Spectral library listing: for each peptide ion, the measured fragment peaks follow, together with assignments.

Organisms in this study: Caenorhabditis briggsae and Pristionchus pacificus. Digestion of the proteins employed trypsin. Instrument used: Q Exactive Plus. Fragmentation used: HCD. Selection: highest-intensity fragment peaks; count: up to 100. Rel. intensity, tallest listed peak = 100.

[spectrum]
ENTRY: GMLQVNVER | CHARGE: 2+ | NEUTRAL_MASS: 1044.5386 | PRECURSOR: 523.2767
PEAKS
74.06;3,
82.71;2,
82.71;2,
84.04;5 <imm. E-H2O>,
84.08;6,
86.09;2,
86.10;100 <imm. L/I>,
87.06;2 <imm. N>,
96.47;3,
101.07;10 <imm. Q>,
102.06;3 <imm. E>,
104.05;3 <imm. M>,
110.07;4,
113.07;30,
120.08;16,
129.07;2,
129.10;6,
130.09;2,
131.12;9,
134.99;2,
136.08;7,
141.10;2,
146.10;2,
147.11;5,
157.10;1,
157.13;2,
159.09;2,
161.07;32 <a2>,
171.15;3,
173.13;7,
175.12;14 <y1>,
183.11;2,
185.13;3,
185.16;2,
187.11;2,
189.07;48 <b2>,
199.14;2,
199.18;2,
200.14;2 <int. QV-CO>,
201.09;2,
201.12;3 <int. VE-CO>,
211.11;2 <int. VE-H2O>,
211.14;2,
214.12;2 <int. VN>,
215.14;1,
217.14;3 <int. ML-CO>,
225.12;4,
228.14;2 <int. QV>,
229.12;2 <int. VE>,
230.11;3,
231.11;2,
233.17;3,
242.15;28 <int. LQ>,
243.11;1,
245.13;2 <int. ML>,
257.13;4,
258.15;2,
302.15;14 <b3>,
304.16;8 <y2>,
319.18;5,
323.17;3,
341.22;2 <int. LQV>,
345.16;4,
363.70;9 <y6-H2O++>,
372.70;4 <y6++>,
379.71;3,
395.17;2,
403.23;4 <y3>,
404.23;2,
412.22;1,
420.73;4 <y7-NH3++>,
423.56;2,
424.22;2,
429.25;9 <y7++>,
430.21;2 <b4>,
452.74;1,
455.91;7,
456.25;3,
456.58;2,
472.18;2,
475.27;1,
500.25;3 <y4-NH3>,
514.28;1 <parent-H2O++>,
515.26;2,
517.27;33 <y4>,
586.31;5,
589.29;3,
603.31;2,
604.30;3,
616.34;57 <y5>,
634.84;5,
702.38;1,
726.40;2,
727.37;9 <y6-NH3>,
744.40;47 <y6>,
758.43;2,
790.38;2,
815.46;2,
822.45;1,
857.48;26 <y7>
How sure: 99%